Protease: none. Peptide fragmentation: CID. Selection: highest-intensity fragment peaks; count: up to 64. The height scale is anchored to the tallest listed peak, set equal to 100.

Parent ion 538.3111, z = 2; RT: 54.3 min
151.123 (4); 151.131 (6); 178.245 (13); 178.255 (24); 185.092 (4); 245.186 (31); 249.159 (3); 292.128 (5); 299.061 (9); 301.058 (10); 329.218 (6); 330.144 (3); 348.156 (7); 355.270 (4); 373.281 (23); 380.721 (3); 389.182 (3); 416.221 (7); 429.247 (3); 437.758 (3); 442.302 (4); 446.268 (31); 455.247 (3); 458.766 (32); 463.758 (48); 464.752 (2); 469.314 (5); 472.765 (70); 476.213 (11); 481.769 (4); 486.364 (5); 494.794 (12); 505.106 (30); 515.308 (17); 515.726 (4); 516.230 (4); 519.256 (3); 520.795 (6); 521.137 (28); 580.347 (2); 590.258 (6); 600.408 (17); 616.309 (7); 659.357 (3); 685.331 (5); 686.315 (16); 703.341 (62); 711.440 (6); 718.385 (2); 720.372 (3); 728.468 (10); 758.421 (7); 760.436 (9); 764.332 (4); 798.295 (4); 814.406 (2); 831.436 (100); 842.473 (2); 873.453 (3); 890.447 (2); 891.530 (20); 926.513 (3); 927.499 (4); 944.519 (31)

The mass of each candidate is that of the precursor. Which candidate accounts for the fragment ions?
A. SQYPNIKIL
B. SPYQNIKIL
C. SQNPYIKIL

Final answer: B, SPYQNIKIL.

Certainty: 99%
Fragment annotation: y2 at 245.19; y3 at 373.28; y4 at 486.36; y5 at 600.41; y6 at 728.47; y7 at 891.53; y7^2+ at 446.27; y8^2+ at 494.79; b2 at 185.09; b3 at 348.16; b4 at 476.21; b5 at 590.26; b6 at 703.34; b7 at 831.44; b7^2+ at 416.22; b8 at 944.52; b8^2+ at 472.77; y3-H2O at 355.27; y6-NH3 at 711.44; y7-NH3^2+ at 437.76; b3-H2O at 330.14; b6-H2O at 685.33; b6-NH3 at 686.32; b7-NH3 at 814.41; b8-H2O at 926.51; b8-NH3 at 927.50; b8-H2O^2+ at 463.76; YQ internal at 292.13; PYQ internal at 389.18; NIKI internal at 469.31; YQNI internal at 519.26; PYQNI internal at 616.31